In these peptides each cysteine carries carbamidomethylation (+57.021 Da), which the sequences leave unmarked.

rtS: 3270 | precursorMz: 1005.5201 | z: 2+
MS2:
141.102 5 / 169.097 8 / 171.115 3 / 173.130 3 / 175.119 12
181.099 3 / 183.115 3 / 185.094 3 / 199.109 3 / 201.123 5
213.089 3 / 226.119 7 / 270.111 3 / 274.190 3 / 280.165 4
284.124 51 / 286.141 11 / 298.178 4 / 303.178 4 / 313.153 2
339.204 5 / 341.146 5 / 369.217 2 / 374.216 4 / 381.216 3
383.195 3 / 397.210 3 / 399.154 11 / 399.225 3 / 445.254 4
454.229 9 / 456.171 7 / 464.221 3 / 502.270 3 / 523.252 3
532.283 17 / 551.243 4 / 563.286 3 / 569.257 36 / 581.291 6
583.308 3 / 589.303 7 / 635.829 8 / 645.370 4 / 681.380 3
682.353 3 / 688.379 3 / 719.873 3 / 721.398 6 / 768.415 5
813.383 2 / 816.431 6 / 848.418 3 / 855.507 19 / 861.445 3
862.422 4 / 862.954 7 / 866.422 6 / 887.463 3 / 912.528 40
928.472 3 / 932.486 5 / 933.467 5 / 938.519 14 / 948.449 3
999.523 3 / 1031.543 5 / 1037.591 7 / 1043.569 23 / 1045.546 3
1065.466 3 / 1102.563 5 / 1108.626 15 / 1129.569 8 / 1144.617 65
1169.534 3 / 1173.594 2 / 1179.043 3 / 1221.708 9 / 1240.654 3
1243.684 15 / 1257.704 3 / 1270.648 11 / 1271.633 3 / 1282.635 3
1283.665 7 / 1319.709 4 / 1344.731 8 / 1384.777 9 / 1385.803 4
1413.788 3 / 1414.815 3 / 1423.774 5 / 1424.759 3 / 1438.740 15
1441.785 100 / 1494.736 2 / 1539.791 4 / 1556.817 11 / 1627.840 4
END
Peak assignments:
175.119 y1
303.178 y2
374.216 y3
445.254 y4
532.283 y5
645.370 y6
855.507 y8
912.528 y9
1043.569 y10
1144.617 y11
1243.684 y12
1344.731 y13
1441.785 y14
721.398 y14²⁺
1556.817 y15
1627.840 y16
862.954 y17²⁺
171.115 b2
286.141 b3
383.195 b4
454.229 b5
569.257 b6
866.422 b9
1423.774 y14-H2O
1424.759 y14-NH3
1539.791 y15-NH3
551.243 b6-H2O
848.418 b9-H2O
141.102 internal PA-CO
169.097 internal PA
181.099 internal PT-H2O
185.094 internal DP-CO
199.109 internal PT
213.089 internal DP
270.111 internal GDP
280.165 internal PTV-H2O
284.124 internal DPA
298.178 internal PTV
341.146 internal GDPA
399.154 internal DPAD
399.225 internal PTVT
581.291 internal PADPTV
Putative peptide: IGDPADPTVTMGPLISAAQR [99%]
Mods: none
Formula: C86H144N24O29S
Precursor error: +0.2 ppm
Intensity explained: 66%
Protein: Aldehyde dehydrogenase (FRAAL4196, Q0RI34)
Neutral mass: 2009.026 Da
Order not shown by the fragments: I1-G2, P13-L14
Probable second peptide in the scan: TVSPQLYIAVGISGAIQHR/2 at m/z 1005.56, with b2 201.123, y6 681.380, y7 768.415, y9 938.519, y10 1037.591, y11 1108.626, y12 1221.708, y13 1384.777

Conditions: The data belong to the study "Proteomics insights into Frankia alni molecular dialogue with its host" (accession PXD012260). The biological source of the sample is Frankia alni ACN14a. Sample conditions: strain: ACN14a. Cleavage enzyme: trypsin. The data come from Q Exactive.